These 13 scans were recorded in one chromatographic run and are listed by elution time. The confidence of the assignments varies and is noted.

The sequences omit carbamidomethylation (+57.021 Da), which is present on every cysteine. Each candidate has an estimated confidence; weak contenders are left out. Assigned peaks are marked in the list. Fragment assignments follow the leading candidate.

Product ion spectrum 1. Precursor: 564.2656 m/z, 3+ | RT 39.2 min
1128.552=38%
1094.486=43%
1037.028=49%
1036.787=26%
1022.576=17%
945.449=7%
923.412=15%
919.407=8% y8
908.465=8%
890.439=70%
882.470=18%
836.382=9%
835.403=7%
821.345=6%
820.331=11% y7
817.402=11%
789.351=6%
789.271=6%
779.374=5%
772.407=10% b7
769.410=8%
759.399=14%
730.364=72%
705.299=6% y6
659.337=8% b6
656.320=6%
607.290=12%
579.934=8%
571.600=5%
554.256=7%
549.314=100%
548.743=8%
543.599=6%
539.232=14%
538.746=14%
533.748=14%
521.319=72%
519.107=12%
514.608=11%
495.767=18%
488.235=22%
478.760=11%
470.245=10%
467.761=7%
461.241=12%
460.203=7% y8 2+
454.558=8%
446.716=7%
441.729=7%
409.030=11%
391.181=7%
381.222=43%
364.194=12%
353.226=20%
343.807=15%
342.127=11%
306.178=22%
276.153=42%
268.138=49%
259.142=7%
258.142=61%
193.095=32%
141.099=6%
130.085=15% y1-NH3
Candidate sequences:
* HHEVVGIVDGEEENK - 85%
* anything else - 15%
Modifications: none; Bond coverage: 4 of 14; Protein match: Protein GrpE (grpE, A0A1N5UXS7); Residues the ladder does not order: H1-G6, G10-K15

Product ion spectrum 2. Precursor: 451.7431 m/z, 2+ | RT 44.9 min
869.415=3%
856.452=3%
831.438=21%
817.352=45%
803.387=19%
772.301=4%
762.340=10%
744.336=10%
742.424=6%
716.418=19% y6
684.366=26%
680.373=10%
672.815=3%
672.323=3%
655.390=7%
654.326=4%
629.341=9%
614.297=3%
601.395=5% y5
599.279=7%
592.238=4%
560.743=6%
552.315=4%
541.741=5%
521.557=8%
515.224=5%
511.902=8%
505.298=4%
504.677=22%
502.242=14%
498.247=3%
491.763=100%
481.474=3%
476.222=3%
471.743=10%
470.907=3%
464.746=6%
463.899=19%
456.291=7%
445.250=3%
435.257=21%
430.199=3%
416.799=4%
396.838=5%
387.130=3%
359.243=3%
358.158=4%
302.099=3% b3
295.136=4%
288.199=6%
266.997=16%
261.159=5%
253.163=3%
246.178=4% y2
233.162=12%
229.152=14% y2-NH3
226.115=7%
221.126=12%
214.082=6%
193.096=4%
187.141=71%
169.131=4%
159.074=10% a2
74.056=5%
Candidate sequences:
* DADIEIVK - 90%
Modifications: none; Bond coverage: 3 of 7; Protein match: Isoleucine--tRNA ligase (ileS, A0A1N5V1Q6); Residues the ladder does not order: D1-A2, I4-I6, V7-K8

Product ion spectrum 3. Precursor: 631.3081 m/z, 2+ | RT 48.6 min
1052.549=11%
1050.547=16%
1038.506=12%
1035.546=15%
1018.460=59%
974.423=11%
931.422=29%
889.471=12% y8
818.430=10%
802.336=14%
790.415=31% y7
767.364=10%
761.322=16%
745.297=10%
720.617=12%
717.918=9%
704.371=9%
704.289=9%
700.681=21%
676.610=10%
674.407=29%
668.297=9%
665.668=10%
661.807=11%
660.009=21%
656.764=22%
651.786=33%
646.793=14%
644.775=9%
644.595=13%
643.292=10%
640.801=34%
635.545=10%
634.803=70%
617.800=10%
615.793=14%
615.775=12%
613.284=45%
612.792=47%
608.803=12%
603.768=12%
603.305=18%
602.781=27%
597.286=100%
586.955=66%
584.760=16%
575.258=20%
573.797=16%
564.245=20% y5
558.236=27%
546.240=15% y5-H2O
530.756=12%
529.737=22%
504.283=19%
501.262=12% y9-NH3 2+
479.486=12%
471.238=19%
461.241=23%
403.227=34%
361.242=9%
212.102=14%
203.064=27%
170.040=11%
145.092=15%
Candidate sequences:
* ENEVIIDMNGK - 90%
Modifications: none; Bond coverage: 3 of 10; Protein match: Thioredoxin reductase (CPM_0858, A0A1N5UAX4); Residues the ladder does not order: E1-E3, D7-K11

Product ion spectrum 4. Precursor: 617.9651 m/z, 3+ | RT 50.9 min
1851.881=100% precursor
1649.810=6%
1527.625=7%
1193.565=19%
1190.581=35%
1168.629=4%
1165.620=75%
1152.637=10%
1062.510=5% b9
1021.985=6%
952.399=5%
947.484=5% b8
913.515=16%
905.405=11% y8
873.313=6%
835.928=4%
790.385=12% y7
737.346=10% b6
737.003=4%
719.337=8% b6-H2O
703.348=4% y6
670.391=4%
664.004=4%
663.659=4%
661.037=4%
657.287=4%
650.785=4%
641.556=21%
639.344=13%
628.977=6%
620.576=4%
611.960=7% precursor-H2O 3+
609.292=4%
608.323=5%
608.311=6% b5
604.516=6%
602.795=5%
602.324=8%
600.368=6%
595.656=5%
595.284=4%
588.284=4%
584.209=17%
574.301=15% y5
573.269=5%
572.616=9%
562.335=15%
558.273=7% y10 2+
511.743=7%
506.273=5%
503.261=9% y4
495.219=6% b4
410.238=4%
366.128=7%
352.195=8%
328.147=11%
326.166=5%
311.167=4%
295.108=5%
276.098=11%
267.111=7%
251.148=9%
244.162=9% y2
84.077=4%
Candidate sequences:
* EEVHIEPLDSEAVCPK - 99%
Modifications: only the fixed ones; Bond coverage: 9 of 15; Protein match: Transcription factor S (CPM_0328, A0A1N5SU68); Residues the ladder does not order: E1-H4, P7-L8, V13-C14, P15-K16

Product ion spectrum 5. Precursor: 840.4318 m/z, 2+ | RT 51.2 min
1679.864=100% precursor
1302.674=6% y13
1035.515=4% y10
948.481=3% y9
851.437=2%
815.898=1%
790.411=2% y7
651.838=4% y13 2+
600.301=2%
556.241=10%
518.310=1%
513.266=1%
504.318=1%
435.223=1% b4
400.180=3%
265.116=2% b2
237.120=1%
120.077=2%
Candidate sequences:
* TYIGPLSSASQAETVR - 90%
Modifications: none; Bond coverage: 6 of 15; Protein match: NAD-dependent aldehyde dehydrogenase (CSP5_0374, A0A1N5SVW1); Residues the ladder does not order: T1-Y2, P5-L6, S8-A9, S10-R16

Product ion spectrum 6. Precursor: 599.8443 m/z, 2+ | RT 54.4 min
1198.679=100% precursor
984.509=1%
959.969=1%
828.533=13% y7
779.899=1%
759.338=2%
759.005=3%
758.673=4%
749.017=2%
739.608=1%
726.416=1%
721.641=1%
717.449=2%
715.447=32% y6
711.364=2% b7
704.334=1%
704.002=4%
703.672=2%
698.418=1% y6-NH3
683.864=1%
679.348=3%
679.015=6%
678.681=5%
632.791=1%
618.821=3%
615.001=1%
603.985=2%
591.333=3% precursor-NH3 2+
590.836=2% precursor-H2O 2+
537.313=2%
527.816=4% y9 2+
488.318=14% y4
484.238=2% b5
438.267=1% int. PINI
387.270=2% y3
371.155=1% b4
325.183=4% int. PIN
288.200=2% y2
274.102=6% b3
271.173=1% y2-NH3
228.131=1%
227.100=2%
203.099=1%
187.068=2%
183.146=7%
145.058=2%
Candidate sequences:
* SGEPINITVIR - 99%
Modifications: none; Bond coverage: 7 of 10; Residues the ladder does not order: S1-G2, N6-I7, I10-R11

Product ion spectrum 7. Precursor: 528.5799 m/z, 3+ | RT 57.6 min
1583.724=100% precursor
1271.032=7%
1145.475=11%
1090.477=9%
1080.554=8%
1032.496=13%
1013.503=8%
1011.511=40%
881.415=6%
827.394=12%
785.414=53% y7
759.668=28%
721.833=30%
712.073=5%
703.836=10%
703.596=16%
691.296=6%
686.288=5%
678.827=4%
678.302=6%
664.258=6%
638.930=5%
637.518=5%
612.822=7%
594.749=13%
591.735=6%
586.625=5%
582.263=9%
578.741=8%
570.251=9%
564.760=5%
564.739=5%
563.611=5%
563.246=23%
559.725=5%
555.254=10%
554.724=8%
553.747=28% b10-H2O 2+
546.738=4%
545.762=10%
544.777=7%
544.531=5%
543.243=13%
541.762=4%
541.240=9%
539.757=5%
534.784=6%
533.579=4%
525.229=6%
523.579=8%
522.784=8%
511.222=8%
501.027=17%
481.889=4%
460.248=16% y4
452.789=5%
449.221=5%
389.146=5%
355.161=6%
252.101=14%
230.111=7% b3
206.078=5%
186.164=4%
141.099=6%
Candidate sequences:
* AASWDMHPLDGLDR - 60%
* anything else - 40%

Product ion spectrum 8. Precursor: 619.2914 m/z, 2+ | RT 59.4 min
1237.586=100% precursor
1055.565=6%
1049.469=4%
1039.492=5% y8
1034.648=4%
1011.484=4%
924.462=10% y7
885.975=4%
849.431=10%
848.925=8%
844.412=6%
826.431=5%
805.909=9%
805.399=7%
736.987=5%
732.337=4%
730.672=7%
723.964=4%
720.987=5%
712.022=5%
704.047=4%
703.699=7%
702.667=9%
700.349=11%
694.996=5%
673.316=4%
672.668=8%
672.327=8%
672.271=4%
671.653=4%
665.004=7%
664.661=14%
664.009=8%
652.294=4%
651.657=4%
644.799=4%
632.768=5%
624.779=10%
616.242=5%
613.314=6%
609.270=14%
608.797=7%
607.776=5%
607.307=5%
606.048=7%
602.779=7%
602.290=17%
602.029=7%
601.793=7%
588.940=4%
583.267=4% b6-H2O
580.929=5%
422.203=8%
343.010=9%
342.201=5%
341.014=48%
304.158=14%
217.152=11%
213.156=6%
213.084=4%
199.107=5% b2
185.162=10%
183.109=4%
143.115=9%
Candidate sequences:
* TPDSSIWEFR - 60%
* anything else - 40%

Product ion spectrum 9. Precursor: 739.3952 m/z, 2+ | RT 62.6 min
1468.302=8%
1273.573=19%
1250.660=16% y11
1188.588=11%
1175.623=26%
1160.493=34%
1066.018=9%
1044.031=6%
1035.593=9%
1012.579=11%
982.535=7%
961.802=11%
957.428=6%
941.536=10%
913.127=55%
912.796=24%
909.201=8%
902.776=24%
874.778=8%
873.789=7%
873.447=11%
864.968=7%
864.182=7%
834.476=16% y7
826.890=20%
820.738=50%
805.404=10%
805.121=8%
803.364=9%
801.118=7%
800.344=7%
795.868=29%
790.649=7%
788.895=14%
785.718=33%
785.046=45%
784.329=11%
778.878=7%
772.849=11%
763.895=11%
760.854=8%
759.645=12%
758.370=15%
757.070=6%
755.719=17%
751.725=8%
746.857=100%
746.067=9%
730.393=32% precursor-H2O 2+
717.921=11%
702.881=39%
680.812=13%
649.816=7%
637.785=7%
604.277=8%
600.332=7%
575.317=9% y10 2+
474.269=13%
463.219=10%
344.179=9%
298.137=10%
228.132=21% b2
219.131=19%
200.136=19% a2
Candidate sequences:
* QVTDTVGEIIQFK - 90%
Modifications: none; Bond coverage: 3 of 12; Protein match: DNA-directed RNA polymerase subunit Rpo1N (rpo1N, A0A1R4A8L9); Residues the ladder does not order: Q1-V2, D4-V6, G7-K13

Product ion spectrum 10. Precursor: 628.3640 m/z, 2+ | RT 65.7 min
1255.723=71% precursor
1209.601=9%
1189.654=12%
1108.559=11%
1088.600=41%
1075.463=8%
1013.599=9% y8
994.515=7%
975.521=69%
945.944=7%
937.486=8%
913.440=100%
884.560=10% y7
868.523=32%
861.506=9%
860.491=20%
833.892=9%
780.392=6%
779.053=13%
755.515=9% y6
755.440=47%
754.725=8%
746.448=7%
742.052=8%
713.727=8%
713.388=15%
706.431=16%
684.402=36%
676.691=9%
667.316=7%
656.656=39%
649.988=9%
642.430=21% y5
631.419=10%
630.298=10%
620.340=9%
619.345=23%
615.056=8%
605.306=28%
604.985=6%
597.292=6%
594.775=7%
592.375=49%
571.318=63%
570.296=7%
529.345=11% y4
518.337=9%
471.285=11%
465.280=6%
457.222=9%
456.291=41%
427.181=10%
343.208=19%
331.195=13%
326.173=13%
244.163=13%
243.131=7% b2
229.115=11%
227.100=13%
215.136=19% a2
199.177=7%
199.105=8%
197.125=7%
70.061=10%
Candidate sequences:
* ELEEIIIQLR - 90%
Modifications: none; Bond coverage: 5 of 9; Protein match: 30S ribosomal protein S15 (CPM_1318, A0A1N5VCZ1); Residues the ladder does not order: E1-L2, I7-R10

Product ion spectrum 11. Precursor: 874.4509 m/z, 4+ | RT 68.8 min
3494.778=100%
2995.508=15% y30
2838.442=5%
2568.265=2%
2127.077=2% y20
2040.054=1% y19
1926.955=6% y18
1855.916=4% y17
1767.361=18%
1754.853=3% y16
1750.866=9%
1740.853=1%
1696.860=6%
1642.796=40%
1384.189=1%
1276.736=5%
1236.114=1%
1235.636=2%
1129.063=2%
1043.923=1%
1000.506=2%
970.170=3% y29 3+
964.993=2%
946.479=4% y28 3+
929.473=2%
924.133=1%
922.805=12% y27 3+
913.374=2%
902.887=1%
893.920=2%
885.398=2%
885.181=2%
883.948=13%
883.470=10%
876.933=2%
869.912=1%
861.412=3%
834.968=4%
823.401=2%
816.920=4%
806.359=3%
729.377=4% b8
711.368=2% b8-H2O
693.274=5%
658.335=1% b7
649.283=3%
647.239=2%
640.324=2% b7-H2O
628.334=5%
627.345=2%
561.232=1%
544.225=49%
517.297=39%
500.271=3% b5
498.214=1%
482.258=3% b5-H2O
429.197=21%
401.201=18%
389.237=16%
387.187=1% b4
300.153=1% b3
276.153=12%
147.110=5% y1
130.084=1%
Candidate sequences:
* GLESISAAPSLGGVESLATLPIDTSHGSVSQDDRK - 90%
Modifications: none; Bond coverage: 12 of 34; Residues the ladder does not order: G1-E3, P9-E15, L20-R34

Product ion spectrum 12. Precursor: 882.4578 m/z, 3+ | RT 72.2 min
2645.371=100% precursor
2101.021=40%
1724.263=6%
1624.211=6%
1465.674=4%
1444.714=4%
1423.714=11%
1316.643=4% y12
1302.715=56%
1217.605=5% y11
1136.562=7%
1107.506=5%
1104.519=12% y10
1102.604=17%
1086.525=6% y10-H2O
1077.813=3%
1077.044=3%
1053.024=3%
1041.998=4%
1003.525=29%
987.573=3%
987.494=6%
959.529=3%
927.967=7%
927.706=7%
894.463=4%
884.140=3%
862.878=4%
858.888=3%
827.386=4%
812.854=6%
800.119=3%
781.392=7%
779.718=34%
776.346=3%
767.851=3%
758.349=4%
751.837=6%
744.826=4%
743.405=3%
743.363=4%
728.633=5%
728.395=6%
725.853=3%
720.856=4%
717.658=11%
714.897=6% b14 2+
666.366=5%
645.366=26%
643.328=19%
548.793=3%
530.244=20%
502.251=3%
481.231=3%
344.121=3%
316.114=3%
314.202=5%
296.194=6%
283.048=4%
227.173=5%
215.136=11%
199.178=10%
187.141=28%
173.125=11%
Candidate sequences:
* KSVLELGGSDPFVVLDDANLEQTAK - 60%
* anything else - 40%

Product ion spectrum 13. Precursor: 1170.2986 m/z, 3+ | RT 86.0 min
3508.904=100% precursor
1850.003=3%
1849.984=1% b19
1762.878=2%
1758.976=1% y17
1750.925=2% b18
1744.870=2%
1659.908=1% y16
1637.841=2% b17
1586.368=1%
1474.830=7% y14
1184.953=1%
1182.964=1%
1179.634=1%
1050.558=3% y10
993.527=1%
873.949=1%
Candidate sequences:
* AGIVGETDPLTGVAENIIVGQPITLGTGAVDLVYR - 60%
* anything else - 40%

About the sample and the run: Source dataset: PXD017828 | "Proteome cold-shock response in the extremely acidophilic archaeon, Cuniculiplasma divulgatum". The sample derives from Cuniculiplasma divulgatum. The study asks how the acidophilic archaeon Cuniculiplasma divulgatum responds to a short cold shock. Triplicate exponential cultures grown at 37 °C were split; one half was placed at 0 °C for 3 h while the other half stayed at 37 °C, and intracellular proteomes were compared by label-free quantification. Conditions of this sample: strain: S5 (JCM 30642T); material: cells; medium: modified DSMZ medium 88. Protein cleavage by trypsin.